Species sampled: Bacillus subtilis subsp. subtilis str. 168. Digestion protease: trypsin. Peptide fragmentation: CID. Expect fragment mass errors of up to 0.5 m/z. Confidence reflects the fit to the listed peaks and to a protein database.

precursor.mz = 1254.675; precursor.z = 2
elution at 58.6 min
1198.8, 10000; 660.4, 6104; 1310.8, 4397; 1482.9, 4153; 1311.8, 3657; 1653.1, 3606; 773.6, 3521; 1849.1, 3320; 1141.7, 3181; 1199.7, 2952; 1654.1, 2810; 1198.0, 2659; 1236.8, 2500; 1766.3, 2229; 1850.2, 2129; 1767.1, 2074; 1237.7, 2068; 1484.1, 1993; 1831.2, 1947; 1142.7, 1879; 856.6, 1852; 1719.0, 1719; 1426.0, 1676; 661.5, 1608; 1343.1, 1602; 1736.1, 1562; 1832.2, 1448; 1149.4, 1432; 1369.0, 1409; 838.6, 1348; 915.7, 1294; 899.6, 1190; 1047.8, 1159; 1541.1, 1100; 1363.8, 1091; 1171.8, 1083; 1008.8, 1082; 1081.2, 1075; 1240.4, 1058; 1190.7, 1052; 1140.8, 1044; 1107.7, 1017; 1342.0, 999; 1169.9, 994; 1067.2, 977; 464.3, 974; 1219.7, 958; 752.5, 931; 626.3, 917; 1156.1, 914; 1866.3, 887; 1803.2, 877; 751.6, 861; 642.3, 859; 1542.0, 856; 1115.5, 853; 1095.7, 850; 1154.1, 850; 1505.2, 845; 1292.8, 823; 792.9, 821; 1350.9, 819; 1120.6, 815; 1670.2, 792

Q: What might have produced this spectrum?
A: VVTDGTAVLGLGNIGPEAALPVMEGK
Est. probability: 99%

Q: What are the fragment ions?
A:
464.3,y4
660.4,y6
661.5,y6 isotope
773.6,y7
838.6,b9-18
856.6,b9
915.7,y9
1047.8,y22(2+)
1141.7,y11
1142.7,y11 isotope
1198.8,y12
1199.7,y12 isotope
1292.8,b14-18
1310.8,b14
1311.8,y13
1350.9,b15-17
1482.9,y15
1484.1,y15 isotope
1653.1,y17
1654.1,y17 isotope
1719.0,b19-17
1736.1,b19
1831.2,b20-18
1832.2,b20-18 isotope
1849.1,b20
1850.2,b20 isotope

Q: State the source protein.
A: Bifunctional malic/malolactic enzyme (ytsJ, O34962), residues 66 to 91.

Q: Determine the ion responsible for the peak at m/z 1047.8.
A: It is y22(2+) at m/z 1047.8: the last 22 residues (GTAVLGLGNIGPEAALPVMEGK), charge 2+.